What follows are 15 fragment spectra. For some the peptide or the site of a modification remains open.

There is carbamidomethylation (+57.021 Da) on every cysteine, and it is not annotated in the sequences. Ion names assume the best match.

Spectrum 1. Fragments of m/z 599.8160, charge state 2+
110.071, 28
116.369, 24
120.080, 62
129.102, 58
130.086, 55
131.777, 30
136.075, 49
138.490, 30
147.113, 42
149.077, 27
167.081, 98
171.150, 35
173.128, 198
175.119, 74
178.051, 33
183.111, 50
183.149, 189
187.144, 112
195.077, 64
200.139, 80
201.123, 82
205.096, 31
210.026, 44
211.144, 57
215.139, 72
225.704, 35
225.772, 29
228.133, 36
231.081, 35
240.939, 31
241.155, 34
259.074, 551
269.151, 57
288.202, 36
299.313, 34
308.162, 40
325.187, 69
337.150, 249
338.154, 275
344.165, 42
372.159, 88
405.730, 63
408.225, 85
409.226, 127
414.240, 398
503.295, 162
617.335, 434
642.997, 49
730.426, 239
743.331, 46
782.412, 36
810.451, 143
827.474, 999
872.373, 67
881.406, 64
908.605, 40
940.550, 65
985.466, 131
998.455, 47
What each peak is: 175.119 = y1 +R, 288.202 = y2 +I, 503.295 = y4 +TN, 617.335 = y5 +N, 730.426 = y6 +L, 827.474 = y7 +P, 414.240 = y7++, 940.550 = y8 +L, 259.074 = b2 +[Gln->pyro-Glu]-QM[Oxidation], 372.159 = b3 +L, 810.451 = y7-NH3, 405.730 = y7-NH3++, 195.077 = b2-CH4SO, 308.162 = b3-CH4SO, 231.081 = a2, 344.165 = a3, 183.149 = int(LP-CO), 200.139 = int(LN-CO), 211.144 = int(LP), 228.133 = int(LN), 325.187 = int(PLN)
Peptide call: [Gln->pyro-Glu]-QM[Oxidation]LPLNTNIR (0.99)
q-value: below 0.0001 | Protein: Exportin-1 (XPO1, O14980) | Location: 296-305

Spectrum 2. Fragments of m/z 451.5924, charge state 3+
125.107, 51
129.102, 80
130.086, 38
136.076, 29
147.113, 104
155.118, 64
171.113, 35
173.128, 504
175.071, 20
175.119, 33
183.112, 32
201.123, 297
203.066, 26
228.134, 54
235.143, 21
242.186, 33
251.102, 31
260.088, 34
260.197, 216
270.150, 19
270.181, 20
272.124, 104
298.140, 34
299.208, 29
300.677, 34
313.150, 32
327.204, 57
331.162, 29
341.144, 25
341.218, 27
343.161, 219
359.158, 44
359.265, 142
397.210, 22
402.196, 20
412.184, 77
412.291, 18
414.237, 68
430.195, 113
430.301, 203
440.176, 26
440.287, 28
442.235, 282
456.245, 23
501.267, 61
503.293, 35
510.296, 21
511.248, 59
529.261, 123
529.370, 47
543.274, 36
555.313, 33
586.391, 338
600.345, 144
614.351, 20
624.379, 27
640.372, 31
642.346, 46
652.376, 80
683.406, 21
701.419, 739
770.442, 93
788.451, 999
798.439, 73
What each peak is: 147.113 = y1 +K, 600.345 = y5, 300.677 = y5++, 798.439 = y7 +PT, 327.204 = b3 +TPK, 440.287 = b4 +L, 555.313 = b5 +D, 652.376 = b6 +P, 129.102 = y1-H2O, 130.086 = y1-NH3, 171.113 = a2, 299.208 = a3, 412.291 = a4
Peptide call: TPKLDPTMPPKK (0.55)

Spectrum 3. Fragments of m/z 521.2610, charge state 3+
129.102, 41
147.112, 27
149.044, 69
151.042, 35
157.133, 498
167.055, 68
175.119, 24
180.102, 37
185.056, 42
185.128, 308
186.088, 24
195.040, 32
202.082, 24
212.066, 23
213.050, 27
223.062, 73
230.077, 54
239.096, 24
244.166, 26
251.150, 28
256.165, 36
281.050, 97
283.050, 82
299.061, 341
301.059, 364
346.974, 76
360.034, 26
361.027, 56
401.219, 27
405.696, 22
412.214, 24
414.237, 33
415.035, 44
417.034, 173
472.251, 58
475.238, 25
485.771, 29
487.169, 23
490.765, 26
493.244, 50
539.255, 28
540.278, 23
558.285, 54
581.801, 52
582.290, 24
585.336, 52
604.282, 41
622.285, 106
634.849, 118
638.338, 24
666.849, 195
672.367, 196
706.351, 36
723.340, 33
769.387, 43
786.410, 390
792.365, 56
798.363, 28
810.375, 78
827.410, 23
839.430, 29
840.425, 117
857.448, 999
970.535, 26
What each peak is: 147.112 = y1 +K, 493.244 = y4 +QM[Oxidation]A, 622.285 = y5 +E, 581.801 = y10++, 638.338 = y11++ +I, 666.849 = y12++ +G, 230.077 = b2 +DN, 827.410 = b8, 129.102 = y1-H2O, 558.285 = y5-CH4SO, 604.282 = y5-H2O, 634.849 = y12-CH4SO++, 212.066 = b2-H2O, 213.050 = b2-NH3, 539.255 = b5-NH3, 723.340 = b7-NH3, 810.375 = b8-NH3, 202.082 = a2
Peptide call: DNGIRPSSLEQM[Oxidation]AK (0.90)
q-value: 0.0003 | Protein: Trifunctional enzyme subunit beta, mitochondrial (HADHB, P55084) | Location: 278-291

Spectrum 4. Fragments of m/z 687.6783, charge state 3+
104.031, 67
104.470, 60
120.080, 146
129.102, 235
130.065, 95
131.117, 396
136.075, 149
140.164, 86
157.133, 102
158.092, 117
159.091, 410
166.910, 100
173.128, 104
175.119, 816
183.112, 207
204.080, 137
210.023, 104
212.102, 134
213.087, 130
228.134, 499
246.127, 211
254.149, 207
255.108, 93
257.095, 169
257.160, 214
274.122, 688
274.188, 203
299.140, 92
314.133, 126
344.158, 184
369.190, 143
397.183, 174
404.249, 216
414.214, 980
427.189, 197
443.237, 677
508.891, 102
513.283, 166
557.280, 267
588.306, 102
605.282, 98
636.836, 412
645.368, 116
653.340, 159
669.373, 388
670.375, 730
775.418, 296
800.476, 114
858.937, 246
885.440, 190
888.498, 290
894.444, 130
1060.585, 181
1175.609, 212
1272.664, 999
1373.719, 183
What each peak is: 404.249 = y3 +KEK, 775.418 = y6 +EEI, 888.498 = y7 +I, 1060.585 = y9 +TA, 1175.609 = y10 +D, 588.306 = y10++, 1272.664 = y11 +P, 636.836 = y11++, 1373.719 = y12 +T, 858.937 = y17++, 894.444 = y18++ +A, 274.122 = b2 +LC, 129.102 = y1-H2O, 885.440 = y18-H2O++, 246.127 = a2, 314.133 = int(TPD)
Peptide call: LCASGAGATPDTAIEEIKEK (0.90)
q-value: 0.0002 | Protein: Cytosolic Fe-S cluster assembly factor NUBP1 (NUBP1, P53384) | Location: 30-49

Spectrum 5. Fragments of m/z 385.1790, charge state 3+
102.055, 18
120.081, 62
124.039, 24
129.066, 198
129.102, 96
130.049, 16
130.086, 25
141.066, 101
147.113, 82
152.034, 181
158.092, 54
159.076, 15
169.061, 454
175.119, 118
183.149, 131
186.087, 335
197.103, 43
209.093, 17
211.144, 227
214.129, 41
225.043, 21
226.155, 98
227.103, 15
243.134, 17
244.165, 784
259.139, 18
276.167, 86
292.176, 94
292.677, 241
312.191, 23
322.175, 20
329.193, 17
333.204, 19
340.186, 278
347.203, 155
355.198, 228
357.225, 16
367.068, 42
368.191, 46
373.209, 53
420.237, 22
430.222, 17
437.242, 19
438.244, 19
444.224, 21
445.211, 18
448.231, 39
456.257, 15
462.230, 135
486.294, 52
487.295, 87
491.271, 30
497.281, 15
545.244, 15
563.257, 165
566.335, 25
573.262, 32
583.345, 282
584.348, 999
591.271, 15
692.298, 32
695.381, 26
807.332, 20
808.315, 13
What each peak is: 175.119 = y1 +R, 276.167 = y2 +T, 347.203 = y3 +A, 462.230 = y4 +D, 591.271 = y5 +E, 214.129 = b2 +GR, 448.231 = b4 +FS, 563.257 = b5 +D, 692.298 = b6 +E, 807.332 = b7 +D, 158.092 = y1-NH3, 259.139 = y2-NH3, 329.193 = y3-H2O, 444.224 = y4-H2O, 573.262 = y5-H2O, 197.103 = b2-NH3, 430.222 = b4-H2O, 545.244 = b5-H2O, 333.204 = a3, 420.237 = a4, 102.055 = Imm-E, 120.081 = Imm-F
Peptide call: GRFSDEDATR (0.99)
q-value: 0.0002

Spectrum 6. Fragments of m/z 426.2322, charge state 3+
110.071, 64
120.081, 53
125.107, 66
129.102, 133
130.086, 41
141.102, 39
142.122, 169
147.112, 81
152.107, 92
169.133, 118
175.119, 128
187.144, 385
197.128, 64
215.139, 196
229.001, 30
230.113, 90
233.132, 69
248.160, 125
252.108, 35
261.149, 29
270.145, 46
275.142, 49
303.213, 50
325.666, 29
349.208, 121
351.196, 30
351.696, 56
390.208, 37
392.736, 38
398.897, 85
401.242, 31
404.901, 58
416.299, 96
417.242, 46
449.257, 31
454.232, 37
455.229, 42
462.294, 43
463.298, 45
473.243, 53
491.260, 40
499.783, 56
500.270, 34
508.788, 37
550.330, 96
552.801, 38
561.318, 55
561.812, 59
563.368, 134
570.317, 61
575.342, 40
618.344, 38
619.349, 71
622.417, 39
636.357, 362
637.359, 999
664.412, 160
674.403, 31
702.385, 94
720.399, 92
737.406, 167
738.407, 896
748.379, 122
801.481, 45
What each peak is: 175.119 = y1 +R, 303.213 = y2 +K, 416.299 = y3 +I, 563.368 = y4 +F, 664.412 = y5 +T, 801.481 = y6 +H, 401.242 = y6++, 508.788 = y8++ +TN, 449.257 = y7-H2O++, 499.783 = y8-H2O++, 500.270 = y8-NH3++, 197.128 = b2-CH4SO, 233.132 = a2, 404.901 = p-CH4SO+++, 110.071 = Imm-H, 120.081 = Imm-F
Peptide call: M[Oxidation]LTNHTFIKR (0.90)
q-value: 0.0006 | Protein: Dual specificity mitogen-activated protein kinase kinase 2 (MAP2K2, P36507) | Location: 362-371

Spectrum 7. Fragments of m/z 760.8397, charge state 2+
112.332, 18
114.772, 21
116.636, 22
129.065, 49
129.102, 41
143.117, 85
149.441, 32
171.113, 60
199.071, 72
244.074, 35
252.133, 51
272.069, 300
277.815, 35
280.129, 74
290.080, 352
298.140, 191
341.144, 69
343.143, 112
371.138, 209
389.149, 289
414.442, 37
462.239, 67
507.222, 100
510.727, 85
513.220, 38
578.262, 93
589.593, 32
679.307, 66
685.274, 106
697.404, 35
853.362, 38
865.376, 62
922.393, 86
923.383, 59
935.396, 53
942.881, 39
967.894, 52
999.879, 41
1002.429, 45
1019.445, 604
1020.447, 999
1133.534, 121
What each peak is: 507.222 = y5, 578.262 = y6 +A, 679.307 = y7 +T, 865.376 = y9 +GE, 922.393 = y10 +G, 1019.445 = y11 +P, 290.080 = b2 +EC, 389.149 = b3 +V, 129.102 = y1-H2O, 1002.429 = y11-NH3, 272.069 = b2-H2O, 371.138 = b3-H2O, 129.065 = int(AG), 341.144 = int(PGGE)
Peptide call: ECVLPGGETAGDMGK (0.99)
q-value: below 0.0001 | Protein: DNA mismatch repair protein Msh2 (MSH2, P43246) | Location: 198-212

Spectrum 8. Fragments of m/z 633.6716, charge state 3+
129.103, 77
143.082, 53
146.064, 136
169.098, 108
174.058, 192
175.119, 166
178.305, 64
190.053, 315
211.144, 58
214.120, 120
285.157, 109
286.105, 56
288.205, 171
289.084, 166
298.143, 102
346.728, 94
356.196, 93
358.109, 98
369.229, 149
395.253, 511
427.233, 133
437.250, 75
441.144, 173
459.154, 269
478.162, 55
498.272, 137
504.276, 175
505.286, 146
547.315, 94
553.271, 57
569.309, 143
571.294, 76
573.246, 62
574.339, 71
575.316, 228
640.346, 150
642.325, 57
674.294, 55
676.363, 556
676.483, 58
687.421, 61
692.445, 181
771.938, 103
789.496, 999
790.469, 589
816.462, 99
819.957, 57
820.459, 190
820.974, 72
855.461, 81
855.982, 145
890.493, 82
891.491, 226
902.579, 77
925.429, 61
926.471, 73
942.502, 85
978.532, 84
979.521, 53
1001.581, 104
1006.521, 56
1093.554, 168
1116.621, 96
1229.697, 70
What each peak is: 175.119 = y1 +R, 288.205 = y2 +I, 574.339 = y5 +SAQ, 687.421 = y6 +I, 816.462 = y7 +E, 1001.581 = y9 +GK, 819.957 = y15++, 190.053 = b1 +[Acetyl]-M[Oxidation]
Peptide call: [Acetyl]-M[Oxidation]APAEILNGKEISAQIR (0.90)
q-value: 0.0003 | Protein: C-1-tetrahydrofolate synthase, cytoplasmic (MTHFD1, P11586) | Location: 1-17

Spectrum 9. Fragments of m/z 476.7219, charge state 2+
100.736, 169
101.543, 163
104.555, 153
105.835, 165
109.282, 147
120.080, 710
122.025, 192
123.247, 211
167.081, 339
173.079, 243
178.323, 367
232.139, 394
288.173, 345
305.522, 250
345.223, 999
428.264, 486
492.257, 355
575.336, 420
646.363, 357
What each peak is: 232.139 = y2 +GR, 345.223 = y3 +L, 492.257 = y4 +M[Oxidation], 428.264 = y4-CH4SO, 646.363 = y6-CH4SO, 120.080 = Imm-F
Peptide call: [Gln->pyro-Glu]-QMAFM[Oxidation]LGR (0.85)
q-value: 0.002 | Protein: 26S proteasome non-ATPase regulatory subunit 2 (PSMD2, Q13200) | Location: 293-300

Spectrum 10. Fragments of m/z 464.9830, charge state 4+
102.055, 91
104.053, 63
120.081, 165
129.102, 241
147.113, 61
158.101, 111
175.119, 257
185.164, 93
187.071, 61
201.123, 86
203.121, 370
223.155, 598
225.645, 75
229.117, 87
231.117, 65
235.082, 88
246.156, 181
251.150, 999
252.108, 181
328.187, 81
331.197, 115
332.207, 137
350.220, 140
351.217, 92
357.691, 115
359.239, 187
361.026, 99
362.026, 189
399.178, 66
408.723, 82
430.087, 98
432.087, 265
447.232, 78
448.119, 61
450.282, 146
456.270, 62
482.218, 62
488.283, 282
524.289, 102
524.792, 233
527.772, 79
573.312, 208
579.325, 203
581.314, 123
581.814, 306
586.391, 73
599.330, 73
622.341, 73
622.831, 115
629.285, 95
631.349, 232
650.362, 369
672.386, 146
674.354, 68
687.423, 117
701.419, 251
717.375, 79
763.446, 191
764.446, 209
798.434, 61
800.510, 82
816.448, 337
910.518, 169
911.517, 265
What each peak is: 175.119 = y1 +R, 246.156 = y2 +A, 359.239 = y3 +I, 488.283 = y4 +E, 674.354 = y6 +GE, 527.772 = b9++, 102.055 = Imm-E
Peptide call: STKHWELTAEGEEIAR (0.90)
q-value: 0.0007 | Protein: Phenylalanine--tRNA ligase alpha subunit (FARSA, Q9Y285) | Location: 57-72

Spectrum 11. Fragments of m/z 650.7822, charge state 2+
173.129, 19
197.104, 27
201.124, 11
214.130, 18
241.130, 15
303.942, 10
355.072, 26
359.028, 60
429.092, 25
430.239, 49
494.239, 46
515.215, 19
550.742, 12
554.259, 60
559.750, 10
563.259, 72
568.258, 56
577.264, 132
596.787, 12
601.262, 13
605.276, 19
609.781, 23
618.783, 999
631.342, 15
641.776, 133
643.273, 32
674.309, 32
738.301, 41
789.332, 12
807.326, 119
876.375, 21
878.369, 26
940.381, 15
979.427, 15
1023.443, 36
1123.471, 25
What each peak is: 494.239 = y4, 738.301 = y6 +ED, 940.381 = y8 +SD, 214.130 = b2 +GR, 563.259 = b5 +FSD, 807.326 = b7 +ED, 878.369 = b8 +A, 979.427 = b9 +T, 568.258 = b10++ +R, 430.239 = y4-CH4SO, 674.309 = y6-CH4SO, 789.332 = y7-CH4SO, 876.375 = y8-CH4SO, 1023.443 = y9-CH4SO, 197.104 = b2-NH3, 559.750 = b10-NH3++, 618.783 = p-CH4SO++, 641.776 = p-H2O++
Peptide call: GRFSDEDATRM[Oxidation] (0.99)
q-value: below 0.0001

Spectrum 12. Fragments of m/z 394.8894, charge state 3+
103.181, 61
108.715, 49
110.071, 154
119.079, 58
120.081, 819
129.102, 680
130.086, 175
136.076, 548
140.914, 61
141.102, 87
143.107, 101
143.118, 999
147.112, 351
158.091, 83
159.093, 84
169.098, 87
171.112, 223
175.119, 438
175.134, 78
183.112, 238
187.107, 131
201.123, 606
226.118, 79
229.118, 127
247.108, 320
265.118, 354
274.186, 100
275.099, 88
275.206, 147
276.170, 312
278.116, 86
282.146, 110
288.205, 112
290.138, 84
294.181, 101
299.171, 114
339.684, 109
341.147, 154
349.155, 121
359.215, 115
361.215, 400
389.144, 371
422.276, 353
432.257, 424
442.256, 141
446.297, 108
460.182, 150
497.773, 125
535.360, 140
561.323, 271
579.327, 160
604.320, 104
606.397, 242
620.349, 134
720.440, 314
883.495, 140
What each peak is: 147.112 = y1 +K, 275.206 = y2 +K, 422.276 = y3 +F, 535.360 = y4 +L, 606.397 = y5 +A, 720.440 = y6 +N, 883.495 = y7 +Y, 442.256 = y7++, 171.112 = b2 +AV, 129.102 = y1-H2O, 130.086 = y1-NH3, 497.773 = y8-H2O++, 282.146 = b3-H2O, 143.118 = a2, 299.171 = int(NAL), 120.081 = Imm-F, 136.076 = Imm-Y
Peptide call: AVEYNALFKK (0.99)
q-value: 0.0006 | Protein: AP-1 complex subunit gamma-1 (AP1G1, O43747) | Location: 563-572

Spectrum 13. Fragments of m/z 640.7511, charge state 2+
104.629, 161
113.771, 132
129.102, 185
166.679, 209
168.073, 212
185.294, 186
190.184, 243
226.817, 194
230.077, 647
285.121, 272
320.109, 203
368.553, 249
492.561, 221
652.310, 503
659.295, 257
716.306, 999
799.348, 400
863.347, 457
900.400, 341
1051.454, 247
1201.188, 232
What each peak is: 659.295 = y5, 716.306 = y6 +G, 863.347 = y7 +M[Oxidation], 230.077 = b2 +DN, 129.102 = y1-H2O, 652.310 = y6-CH4SO, 799.348 = y7-CH4SO, 900.400 = y8-CH4SO
Peptide call: DNSTM[Oxidation]GYM[Oxidation]MAK (0.45); else DNSTM[Oxidation]GYMM[Oxidation]AK (0.45)

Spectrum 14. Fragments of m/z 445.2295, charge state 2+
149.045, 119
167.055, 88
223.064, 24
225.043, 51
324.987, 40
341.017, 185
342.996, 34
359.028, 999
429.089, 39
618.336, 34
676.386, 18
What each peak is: 618.336 = y5
Peptide call: GDVGTWVR (0.60)

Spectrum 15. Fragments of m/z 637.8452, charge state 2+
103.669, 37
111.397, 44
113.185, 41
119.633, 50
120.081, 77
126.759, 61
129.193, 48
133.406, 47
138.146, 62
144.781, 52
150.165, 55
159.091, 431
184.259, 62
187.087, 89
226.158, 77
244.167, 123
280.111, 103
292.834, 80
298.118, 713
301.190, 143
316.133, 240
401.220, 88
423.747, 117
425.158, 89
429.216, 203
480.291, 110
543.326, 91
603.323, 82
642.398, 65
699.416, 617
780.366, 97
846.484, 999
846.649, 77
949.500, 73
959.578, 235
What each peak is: 244.167 = y2 +PK, 301.190 = y3 +G, 543.326 = y5 +NK, 642.398 = y6 +V, 699.416 = y7 +G, 846.484 = y8 +F, 423.747 = y8++, 959.578 = y9 +L, 480.291 = y9++, 316.133 = b2 +[Acetyl]-SW, 429.216 = b3 +L, 226.158 = y2-H2O, 298.118 = b2-H2O, 401.220 = a3, 120.081 = Imm-F, 159.091 = Imm-W
Peptide call: [Acetyl]-SWLFGVNKGPK (0.99)
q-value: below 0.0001 | Protein: ATPase family AAA domain-containing protein 3B (ATAD3B, Q5T9A4) | Location: 2-12

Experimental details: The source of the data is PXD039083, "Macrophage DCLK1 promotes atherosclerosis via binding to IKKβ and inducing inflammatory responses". Origin (species): Homo sapiens. Recorded for this sample: strain: HEK293T; material: cell lysate immunoprecipitate; genotype: Flag-DCLK1 overexpression; extract: co-immunoprecipitation. The protease here was trypsin. Instrument: Q Exactive Plus; fragmentation: HCD.